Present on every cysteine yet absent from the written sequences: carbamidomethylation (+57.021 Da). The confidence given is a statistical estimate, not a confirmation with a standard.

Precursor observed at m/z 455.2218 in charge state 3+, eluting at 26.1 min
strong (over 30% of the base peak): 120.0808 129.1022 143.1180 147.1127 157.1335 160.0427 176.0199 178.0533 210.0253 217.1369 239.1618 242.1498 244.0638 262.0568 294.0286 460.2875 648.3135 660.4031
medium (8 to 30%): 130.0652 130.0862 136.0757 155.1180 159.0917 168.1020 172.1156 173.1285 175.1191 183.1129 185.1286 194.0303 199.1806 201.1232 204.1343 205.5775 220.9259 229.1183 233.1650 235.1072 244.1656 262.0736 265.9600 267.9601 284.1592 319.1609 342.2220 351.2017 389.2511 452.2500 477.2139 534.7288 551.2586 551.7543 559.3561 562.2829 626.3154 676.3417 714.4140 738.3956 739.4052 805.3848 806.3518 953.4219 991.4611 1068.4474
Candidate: MLQWESHTFGK
Confidence: secure, 98%
Could also be: n/a
Modifications: none
Bond coverage: 7 of 10
Taxon: Homo sapiens
Precursor neutral mass: 1362.644 Da
Peak assignments:
mz,ion
120.0808,immonium F
129.1022,y1-H2O
130.0862,y1-NH3
147.1127,y1
159.0917,immonium W
204.1343,y2
217.1369,a2
351.2017,y3
452.2500,y4
551.2586,y9-H2O(2+)
551.7543,y9-NH3(2+)
676.3417,y6
805.3848,y7
991.4611,y8

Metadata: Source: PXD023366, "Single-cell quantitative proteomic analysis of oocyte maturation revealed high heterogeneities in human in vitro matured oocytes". The sample is from Homo sapiens. Sample conditions: material: oocyte (single cell); time: germinal vesicle stage; treatment: none (immature). Protease: trypsin. The instrument was Q Exactive HF, and the fragmentation method was HCD.